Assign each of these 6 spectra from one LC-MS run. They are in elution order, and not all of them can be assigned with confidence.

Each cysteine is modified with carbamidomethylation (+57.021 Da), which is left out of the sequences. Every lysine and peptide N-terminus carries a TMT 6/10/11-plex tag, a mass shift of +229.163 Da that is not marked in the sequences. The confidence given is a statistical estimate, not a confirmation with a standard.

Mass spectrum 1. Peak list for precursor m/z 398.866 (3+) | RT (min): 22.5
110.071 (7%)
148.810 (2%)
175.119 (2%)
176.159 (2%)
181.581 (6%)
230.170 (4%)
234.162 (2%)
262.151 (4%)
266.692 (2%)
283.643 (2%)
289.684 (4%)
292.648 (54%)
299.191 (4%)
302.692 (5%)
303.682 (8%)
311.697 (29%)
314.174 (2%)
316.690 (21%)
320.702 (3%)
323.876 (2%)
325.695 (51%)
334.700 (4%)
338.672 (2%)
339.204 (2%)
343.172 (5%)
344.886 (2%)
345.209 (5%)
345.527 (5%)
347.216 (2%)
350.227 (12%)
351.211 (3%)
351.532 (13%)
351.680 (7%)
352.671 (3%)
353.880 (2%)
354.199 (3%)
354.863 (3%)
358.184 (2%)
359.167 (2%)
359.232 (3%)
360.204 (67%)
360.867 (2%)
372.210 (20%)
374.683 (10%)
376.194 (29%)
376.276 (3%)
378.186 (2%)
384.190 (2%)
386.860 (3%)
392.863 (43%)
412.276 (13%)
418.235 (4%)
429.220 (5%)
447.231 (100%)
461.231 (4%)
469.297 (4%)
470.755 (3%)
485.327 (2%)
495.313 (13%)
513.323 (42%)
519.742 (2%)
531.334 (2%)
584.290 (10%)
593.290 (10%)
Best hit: S(+79.97)LTHANSR (near certain)
Modifications: phosphorylation on S1; Calculated mass: 1193.5757 Da; From protein: Protein CINCH (PF3D7_0407800, Q9U0K8); Protein's organism: Plasmodium falciparum; Neutral mass: 1193.576 Da
Fragment assignments: immonium H at 110.07, y1 at 175.12, cleaved tag at 230.17, y2 at 262.15, y5-H2O²⁺ at 283.64, y5²⁺ at 292.65, b4-H3PO4²⁺ at 325.70, y6²⁺ at 343.17, y3-H2O at 358.18, y3-NH3 at 359.17, b4²⁺ at 374.68, y3 at 376.19, p-H2O³⁺ at 392.86, b2-H3PO4 at 412.28, b6-H3PO4²⁺ at 418.24, y4-H2O at 429.22, y4 at 447.23, b3-H3PO4 at 513.32, y5 at 584.29, b3-H2O at 593.29

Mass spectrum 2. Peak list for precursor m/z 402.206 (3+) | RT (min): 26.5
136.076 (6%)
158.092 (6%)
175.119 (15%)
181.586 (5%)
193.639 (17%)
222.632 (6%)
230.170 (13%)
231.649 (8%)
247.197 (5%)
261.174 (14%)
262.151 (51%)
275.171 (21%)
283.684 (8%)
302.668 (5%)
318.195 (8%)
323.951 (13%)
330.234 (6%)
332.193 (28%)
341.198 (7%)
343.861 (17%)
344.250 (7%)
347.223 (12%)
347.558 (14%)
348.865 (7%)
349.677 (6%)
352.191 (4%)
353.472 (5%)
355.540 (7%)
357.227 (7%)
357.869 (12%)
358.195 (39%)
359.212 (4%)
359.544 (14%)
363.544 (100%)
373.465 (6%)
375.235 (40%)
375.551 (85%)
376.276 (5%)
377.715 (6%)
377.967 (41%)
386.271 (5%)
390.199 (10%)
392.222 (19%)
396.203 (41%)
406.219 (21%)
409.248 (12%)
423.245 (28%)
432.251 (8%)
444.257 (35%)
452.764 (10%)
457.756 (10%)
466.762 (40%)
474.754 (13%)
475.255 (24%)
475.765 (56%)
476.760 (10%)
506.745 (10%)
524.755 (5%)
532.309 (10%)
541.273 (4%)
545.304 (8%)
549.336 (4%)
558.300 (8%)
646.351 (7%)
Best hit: RYNS(+79.97)LSR (very likely)
Modifications: phosphorylation on S4; Calculated mass: 1203.5964 Da; From protein: Uncharacterized protein (PF3D7_1453900, Q8IKT9); Protein's organism: Plasmodium falciparum; Neutral mass: 1203.596 Da
Fragment assignments: immonium Y at 136.08, y1-NH3 at 158.09, y1 at 175.12, b1²⁺ at 193.64, y4-H3PO4²⁺ at 222.63, cleaved tag at 230.17, y2 at 262.15, b2²⁺ at 275.17, b3²⁺ at 332.19, y3-H2O at 357.23, y3 at 375.24, b1 at 386.27, p-H2O³⁺ at 396.20, b5-H3PO4²⁺ at 423.25, y4-H3PO4 at 444.26, b6-H3PO4²⁺ at 466.76, b6-H2O²⁺ at 506.75, b2-NH3 at 532.31, b2 at 549.34, y5-H3PO4 at 558.30, b3-NH3 at 646.35

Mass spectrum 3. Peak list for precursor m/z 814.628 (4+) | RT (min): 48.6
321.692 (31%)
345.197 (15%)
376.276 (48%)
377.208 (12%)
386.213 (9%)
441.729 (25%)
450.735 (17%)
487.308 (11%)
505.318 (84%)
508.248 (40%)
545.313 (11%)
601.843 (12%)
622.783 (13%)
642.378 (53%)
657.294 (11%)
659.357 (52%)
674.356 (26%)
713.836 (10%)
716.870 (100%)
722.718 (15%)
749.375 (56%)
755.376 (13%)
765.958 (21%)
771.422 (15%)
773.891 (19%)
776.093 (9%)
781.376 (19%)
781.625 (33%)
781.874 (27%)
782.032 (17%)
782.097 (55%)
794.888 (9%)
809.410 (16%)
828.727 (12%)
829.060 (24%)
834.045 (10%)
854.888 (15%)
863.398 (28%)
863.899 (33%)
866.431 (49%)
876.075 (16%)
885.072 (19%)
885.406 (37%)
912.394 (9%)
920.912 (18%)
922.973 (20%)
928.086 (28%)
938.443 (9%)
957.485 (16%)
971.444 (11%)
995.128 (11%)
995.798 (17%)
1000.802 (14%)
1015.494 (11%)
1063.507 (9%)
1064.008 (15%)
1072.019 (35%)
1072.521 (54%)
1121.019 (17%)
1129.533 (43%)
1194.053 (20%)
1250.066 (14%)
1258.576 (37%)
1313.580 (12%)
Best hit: DSIEGNKDDNANIS(+79.97)NDDEEHEK (near certain)
Modifications: phosphorylation on S14; Calculated mass: 3254.4821 Da; From protein: Protein transport protein SEC7, putative (PF3D7_1442900, Q8IL42); Protein's organism: Plasmodium falciparum; Neutral mass: 3254.483 Da
Fragment assignments: y3²⁺ at 321.69, b1 at 345.20, y1 at 376.28, y4-H2O²⁺ at 377.21, y4²⁺ at 386.21, y5-H2O²⁺ at 441.73, y5²⁺ at 450.74, y2-H2O at 487.31, y2 at 505.32, y6²⁺ at 508.25, b3 at 545.31, b7²⁺ at 601.84, y8²⁺ at 622.78, y3 at 642.38, y9-H3PO4²⁺ at 657.29, b8²⁺ at 659.36, b4 at 674.36, y10-H3PO4²⁺ at 713.84, b9²⁺ at 716.87, y4 at 771.42, b10²⁺ at 773.89, b11²⁺ at 809.41, y13-H3PO4²⁺ at 863.40, y13-H3PO4²⁺ 13C at 863.90, b12²⁺ at 866.43, y13²⁺ at 912.39, y14-H3PO4²⁺ at 920.91, b13²⁺ at 922.97, b14-H3PO4²⁺ at 957.49, y6 at 1015.49, b16-H3PO4²⁺ at 1072.02, b16-H3PO4²⁺ 13C at 1072.52, b17-H3PO4²⁺ at 1129.53, b18-H3PO4²⁺ at 1194.05, b19-H3PO4²⁺ at 1258.58, y9-H3PO4 at 1313.58

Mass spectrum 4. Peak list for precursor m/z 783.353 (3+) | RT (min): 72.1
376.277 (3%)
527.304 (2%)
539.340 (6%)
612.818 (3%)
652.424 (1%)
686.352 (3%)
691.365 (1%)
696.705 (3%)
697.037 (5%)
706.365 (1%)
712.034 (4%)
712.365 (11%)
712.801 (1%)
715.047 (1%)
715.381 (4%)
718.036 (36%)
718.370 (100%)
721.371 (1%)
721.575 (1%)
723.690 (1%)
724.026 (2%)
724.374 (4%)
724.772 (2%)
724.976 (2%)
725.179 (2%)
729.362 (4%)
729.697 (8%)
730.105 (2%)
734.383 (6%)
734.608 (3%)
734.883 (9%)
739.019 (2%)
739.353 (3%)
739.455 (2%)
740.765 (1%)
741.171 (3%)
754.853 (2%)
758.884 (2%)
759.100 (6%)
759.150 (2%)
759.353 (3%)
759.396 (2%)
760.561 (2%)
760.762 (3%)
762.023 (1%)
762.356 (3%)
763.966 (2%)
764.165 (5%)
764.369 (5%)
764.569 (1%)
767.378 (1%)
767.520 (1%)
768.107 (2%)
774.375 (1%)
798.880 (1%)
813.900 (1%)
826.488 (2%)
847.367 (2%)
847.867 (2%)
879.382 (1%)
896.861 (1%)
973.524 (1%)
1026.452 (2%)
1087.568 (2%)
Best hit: EVS(+79.97)NAS(+79.97)FHNM(+15.99)SSIYK (very likely)
Modifications: phosphorylation on S3, phosphorylation on S6 and oxidation on M10; Calculated mass: 2347.0363 Da; From protein: Protein phosphatase PPM11, putative (PF3D7_1208900, Q8I5V9); Protein's organism: Plasmodium falciparum; Neutral mass: 2347.037 Da
Fragment assignments: y1 at 376.28, b3-H3PO4 at 527.30, y2 at 539.34, y8²⁺ at 612.82, y3 at 652.42, y9²⁺ at 686.35, b10-H3PO4²⁺ at 712.80, y4 at 739.46, p-CH4SO³⁺ at 762.02, p-CH4SO³⁺ 13C at 762.36, y5 at 826.49, b6-H3PO4 at 879.38, y6 at 973.52, b7-H3PO4 at 1026.45, y7 at 1087.57

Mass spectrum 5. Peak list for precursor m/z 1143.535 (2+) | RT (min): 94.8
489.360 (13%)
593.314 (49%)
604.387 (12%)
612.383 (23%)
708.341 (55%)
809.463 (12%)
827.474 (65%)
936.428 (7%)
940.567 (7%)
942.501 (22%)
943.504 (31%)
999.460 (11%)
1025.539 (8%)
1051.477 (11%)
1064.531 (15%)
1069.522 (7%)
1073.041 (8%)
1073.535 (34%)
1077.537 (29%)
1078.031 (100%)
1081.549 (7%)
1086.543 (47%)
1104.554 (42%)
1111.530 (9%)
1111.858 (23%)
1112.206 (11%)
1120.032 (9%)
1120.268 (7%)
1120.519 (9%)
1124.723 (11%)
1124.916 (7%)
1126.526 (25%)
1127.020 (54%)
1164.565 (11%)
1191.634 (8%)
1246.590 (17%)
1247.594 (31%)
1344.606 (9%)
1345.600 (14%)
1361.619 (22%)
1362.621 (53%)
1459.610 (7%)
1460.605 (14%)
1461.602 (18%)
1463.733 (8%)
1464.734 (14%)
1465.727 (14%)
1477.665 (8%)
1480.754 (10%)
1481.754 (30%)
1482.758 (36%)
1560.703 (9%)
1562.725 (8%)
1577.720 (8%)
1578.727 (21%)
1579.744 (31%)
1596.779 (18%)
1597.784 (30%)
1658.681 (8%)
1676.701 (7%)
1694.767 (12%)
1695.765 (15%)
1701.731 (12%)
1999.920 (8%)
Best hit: TFDDNNNLT(+79.97)DNTPLINR (very likely)
Modifications: phosphorylation on T9; Calculated mass: 2285.0528 Da; From protein: DNA topoisomerase 2 (PF3D7_1433500, Q8ILC8); Protein's organism: Plasmodium falciparum; Neutral mass: 2285.055 Da
Fragment assignments: b3 at 593.31, y5 at 612.38, b4 at 708.34, y7-H2O at 809.46, y7 at 827.47, b6 at 936.43, y8 at 942.50, y9-H3PO4 at 1025.54, b9-H3PO4 at 1246.59, b10-H3PO4 at 1361.62, y13-H3PO4 at 1480.75, y13 at 1578.73

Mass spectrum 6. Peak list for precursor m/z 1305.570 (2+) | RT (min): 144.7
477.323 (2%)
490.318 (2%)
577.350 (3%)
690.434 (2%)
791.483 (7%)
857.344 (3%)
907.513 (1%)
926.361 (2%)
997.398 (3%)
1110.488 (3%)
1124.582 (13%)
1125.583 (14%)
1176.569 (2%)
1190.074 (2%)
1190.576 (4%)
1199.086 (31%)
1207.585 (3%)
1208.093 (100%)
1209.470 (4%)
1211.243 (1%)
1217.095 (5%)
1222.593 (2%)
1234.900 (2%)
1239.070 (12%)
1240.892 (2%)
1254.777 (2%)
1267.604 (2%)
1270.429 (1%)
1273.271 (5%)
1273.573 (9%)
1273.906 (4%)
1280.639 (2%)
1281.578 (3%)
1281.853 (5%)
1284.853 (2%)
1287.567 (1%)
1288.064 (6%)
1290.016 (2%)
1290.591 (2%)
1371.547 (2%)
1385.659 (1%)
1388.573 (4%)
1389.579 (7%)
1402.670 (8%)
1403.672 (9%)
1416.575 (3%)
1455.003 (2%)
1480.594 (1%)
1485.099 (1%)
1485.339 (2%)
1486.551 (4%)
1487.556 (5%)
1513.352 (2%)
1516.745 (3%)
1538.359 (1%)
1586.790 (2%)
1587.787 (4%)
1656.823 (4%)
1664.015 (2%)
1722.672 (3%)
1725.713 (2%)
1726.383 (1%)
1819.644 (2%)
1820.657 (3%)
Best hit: TNS(+79.97)MNS(+79.97)AIYDSMDTISNK (likely) / T(+79.97)NSMNS(+79.97)AIYDSMDTISNK (long shot)
Localization is not certain.
From protein: Zinc finger protein, putative (PF3D7_1468400, A0A144A3J8); Protein's organism: Plasmodium falciparum; Neutral mass: 2609.125 Da
Fragment assignments under the best match: y2 at 490.32, y3 at 577.35, y4 at 690.43, y5 at 791.48, b5 at 857.34, b6-H3PO4 at 926.36, b7-H3PO4 at 997.40, b8-H3PO4 at 1110.49, y8 at 1124.58, y8 13C at 1125.58, b10-H3PO4 at 1388.57, b10-H3PO4 13C at 1389.58, y10 at 1402.67, y10 13C at 1403.67, b10 at 1486.55, b10 13C at 1487.56, y12 at 1586.79, b13 at 1819.64, b13 13C at 1820.66

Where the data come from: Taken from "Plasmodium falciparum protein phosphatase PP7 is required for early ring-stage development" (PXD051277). The origin of the sample is Plasmodium falciparum 3D7. Recorded for this sample: strain: 3D7 DiCre PP7-HA:loxP; material: schizonts (saponin-lysed parasite pellet); medium: RPMI 1640 with Albumax II in human erythrocytes; extract: SMOAC phosphopeptide enrichment, basic reversed-phase fractionation; tmt channels: vehicle (DMSO) vs rapamycin-induced PP7 disruption, 5 each; fraction: fraction 4. Protein cleavage by trypsin. Recorded with CID fragmentation (instrument: Orbitrap Eclipse).